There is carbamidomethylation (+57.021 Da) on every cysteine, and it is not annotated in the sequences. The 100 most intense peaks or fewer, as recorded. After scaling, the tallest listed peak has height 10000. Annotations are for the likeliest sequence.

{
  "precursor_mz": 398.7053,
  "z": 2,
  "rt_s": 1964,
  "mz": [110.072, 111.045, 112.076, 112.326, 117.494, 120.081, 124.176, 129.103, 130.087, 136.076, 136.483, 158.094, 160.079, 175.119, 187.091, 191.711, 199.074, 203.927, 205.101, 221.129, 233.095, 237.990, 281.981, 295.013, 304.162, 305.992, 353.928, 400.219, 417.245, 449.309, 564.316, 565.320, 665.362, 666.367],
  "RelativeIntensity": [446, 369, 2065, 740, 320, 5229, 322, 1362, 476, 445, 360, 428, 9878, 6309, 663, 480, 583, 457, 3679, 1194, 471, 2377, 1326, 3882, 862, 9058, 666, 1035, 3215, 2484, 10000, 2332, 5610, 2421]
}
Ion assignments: y1 at 175.119, y2 at 304.162, y3 at 417.245, y4 at 564.316, y5 at 665.362, b2 at 233.095, y1-17 at 158.094, a2 at 205.101, immonium F at 120.081, y4 isotope at 565.320, y5 isotope at 666.367
Candidate: MTFLER
Estimated confidence: fair, 70%
Not ruled out: MTFIER [speculative, 25%]
Observed mass: 795.396 Da

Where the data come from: The biological material was derived from Homo sapiens. The protein sample was treated with trypsin for digestion. Which fragmentation method? HCD.